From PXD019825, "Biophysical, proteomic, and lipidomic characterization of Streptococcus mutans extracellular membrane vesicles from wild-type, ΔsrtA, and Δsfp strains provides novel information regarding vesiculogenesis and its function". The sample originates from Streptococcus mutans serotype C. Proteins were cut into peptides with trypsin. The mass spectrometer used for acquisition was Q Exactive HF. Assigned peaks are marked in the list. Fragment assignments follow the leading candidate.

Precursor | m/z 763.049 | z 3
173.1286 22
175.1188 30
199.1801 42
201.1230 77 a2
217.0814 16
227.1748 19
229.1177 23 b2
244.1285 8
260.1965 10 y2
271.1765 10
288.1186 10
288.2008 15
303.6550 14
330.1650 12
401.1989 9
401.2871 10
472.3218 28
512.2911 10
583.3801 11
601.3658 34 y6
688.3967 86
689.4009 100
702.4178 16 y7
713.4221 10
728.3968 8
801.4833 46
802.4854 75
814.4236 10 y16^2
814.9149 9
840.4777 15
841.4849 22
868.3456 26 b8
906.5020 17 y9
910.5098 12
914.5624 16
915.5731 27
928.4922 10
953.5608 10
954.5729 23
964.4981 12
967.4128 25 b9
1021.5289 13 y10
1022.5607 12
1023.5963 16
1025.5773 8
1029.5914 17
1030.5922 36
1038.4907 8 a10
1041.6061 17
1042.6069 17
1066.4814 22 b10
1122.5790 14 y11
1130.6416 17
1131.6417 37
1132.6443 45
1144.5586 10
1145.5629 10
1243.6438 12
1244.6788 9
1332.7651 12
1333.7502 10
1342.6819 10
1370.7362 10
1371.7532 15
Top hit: DLMNSVADVVVTDGFTGNAVLK with a sodium ion in place of a proton (+21.982 Da) (unlocalised)
Estimated confidence: 90%
Protein: Phosphate acyltransferase (plsX, Q8DWL9); Location: 212-233; Taxon: Streptococcus mutans; Observed mass: 2286.125 Da